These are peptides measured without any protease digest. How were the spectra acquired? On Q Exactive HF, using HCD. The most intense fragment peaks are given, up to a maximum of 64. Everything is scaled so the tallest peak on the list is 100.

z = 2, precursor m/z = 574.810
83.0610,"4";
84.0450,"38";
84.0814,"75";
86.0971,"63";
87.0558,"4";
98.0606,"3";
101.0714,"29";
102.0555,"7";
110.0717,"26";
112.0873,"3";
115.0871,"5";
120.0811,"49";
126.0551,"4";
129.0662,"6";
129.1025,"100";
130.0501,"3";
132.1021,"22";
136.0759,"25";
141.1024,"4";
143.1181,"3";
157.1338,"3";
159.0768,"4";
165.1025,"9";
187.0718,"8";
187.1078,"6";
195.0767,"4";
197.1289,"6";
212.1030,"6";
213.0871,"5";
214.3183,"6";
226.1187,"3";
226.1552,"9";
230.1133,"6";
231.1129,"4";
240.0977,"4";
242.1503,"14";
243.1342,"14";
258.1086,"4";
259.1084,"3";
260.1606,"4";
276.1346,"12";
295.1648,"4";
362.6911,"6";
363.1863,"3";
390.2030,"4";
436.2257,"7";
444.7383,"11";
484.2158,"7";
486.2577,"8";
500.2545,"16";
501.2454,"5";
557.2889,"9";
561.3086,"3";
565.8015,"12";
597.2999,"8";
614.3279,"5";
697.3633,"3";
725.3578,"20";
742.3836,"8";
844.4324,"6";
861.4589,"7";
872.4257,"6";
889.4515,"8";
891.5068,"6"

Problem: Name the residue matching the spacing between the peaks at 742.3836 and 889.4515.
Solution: Here the gap is 147.0679, a match for phenylalanine (F) with its residue mass of 147.0684.

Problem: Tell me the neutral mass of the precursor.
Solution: The expression (m/z − 1.00728) × 2 evaluates to 1147.605 Da.

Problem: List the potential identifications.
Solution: QESRIQFQL
Match probability: 0.99
Also possible: none found

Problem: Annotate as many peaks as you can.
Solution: Imm-E-H2O = 84.05, Imm-L/I = 86.10, a1 = 101.07, Imm-E = 102.06, Imm-R-NH3 = 112.09, Imm-F = 120.08, y1 = 132.10, a2 = 230.11, b2-H2O = 240.10, y2-H2O = 242.15, y2-NH3 = 243.13, b2 = 258.11, y2 = 260.16, int QF = 276.13, b6-H2O++ = 362.69, b6-NH3++ = 363.19, y3-NH3 = 390.20, b7-H2O++ = 436.23, b4-NH3 = 484.22, b8-H2O++ = 500.25, b4 = 501.25, p-H2O++ = 565.80, b5-NH3 = 597.30, b5 = 614.33, b6-NH3 = 725.36, b6 = 742.38, a7 = 861.46, b7-NH3 = 872.43, b7 = 889.45, y7 = 891.51

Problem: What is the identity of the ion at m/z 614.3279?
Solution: That's b5 at m/z 614.3279, in other words the first 5 residues (QESRI), charge 1+.